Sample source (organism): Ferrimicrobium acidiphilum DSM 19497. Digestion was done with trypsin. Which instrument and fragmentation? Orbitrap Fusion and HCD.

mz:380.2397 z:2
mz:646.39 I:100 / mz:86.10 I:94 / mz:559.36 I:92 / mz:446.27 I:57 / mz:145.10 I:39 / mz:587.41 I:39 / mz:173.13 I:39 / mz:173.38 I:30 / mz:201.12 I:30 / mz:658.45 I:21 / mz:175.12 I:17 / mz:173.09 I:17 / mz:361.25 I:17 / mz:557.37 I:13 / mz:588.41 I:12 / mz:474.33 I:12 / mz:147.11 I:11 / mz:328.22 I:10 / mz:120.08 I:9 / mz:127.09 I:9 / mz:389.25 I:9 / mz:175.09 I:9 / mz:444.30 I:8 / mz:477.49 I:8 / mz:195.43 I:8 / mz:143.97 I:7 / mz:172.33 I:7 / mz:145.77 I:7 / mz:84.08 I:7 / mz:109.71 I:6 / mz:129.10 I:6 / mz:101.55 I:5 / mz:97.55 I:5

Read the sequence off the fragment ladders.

Neutral precursor mass: 758.465 Da, from m/z 380.2397 at charge 2+.

y-ion series, C-terminus onward, starting at 19.018 (water plus a proton):
y1 175.12: +156.10 = R
y3 389.25: +214.13 = a gap that fits L/I + T (order open)
y4 446.27: +57.02 = G
y5 559.36: +113.09 = L/I
y6 646.39: +87.03 = S
How far from the last y ion to MH+? 113.08 = L/I

These singly charged ions give only part of the sequence: LSLG{214.13}R. Any L could be I.

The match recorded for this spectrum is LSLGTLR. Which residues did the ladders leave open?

TL accounts for the 214.13 gap (calc. 214.132).
Total: 758.465 Da calculated, 758.465 Da from the precursor.

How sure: very high
Matched peaks:
86.10 → Imm-L/I
173.13 → a2
175.12 → y1
201.12 → b2
389.25 → y3
446.27 → y4
559.36 → y5
646.39 → y6